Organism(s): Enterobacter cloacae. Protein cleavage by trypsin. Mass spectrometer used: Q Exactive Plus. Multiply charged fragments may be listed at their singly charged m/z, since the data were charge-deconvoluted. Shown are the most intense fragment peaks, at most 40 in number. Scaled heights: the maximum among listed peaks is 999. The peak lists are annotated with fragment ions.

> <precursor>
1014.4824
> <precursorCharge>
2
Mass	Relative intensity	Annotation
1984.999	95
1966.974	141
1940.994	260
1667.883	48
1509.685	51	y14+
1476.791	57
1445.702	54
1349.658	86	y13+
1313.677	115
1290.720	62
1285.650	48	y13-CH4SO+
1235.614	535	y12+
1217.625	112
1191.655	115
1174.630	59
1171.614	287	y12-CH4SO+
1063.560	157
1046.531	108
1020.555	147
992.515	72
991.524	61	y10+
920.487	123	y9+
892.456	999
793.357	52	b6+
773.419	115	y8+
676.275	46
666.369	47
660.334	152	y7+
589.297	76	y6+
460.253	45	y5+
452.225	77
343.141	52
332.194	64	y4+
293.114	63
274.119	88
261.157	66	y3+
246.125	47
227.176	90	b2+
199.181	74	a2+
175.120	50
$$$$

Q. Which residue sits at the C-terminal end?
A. Lysine (K)

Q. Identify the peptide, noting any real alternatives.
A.
  LLYEC(cam)NPM(ox)AFLAEQAGGK - 0.99

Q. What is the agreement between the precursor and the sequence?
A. A theoretical m/z of 1014.4819 puts the error at +0.5 ppm.

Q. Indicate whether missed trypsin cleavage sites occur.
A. There are none.